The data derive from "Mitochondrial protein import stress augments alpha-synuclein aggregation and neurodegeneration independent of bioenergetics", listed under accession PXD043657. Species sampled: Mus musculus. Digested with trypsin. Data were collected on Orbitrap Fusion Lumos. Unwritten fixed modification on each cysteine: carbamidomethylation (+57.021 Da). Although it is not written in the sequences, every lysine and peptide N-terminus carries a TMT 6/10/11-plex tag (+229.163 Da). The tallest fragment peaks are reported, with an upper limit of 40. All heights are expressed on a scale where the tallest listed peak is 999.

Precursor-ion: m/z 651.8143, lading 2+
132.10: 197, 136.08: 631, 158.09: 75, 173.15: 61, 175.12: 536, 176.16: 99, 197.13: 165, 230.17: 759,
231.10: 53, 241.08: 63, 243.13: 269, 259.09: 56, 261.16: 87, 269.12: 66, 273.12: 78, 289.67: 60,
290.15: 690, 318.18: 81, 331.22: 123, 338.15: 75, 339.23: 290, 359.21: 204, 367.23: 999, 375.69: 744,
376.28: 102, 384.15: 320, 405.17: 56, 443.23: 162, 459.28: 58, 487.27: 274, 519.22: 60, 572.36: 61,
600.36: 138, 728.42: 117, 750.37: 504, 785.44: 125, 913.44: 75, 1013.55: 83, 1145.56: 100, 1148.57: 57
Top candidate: HPGGGDYEEL, very high
Mods: only the fixed ones | Calculated monoisotopic mass: 1301.6091 Da | Error: +3.8 ppm | Explained intensity: 58% | Bond coverage: 5 of 9 | Observed mass: 1301.614 Da
What each peak is:
b1: 367.23
intact tag: 230.17
b6(2+): 375.69
imm Y: 136.08
b6: 750.37
internal-PGGGD: 384.15
a1: 339.23
y2-H2O: 243.13
y1: 132.10
b5(2+): 318.18
b7: 913.44
internal-PGGG: 269.12
internal-EE-H2O: 241.08
internal-EE: 259.09
internal-EE-CO: 231.10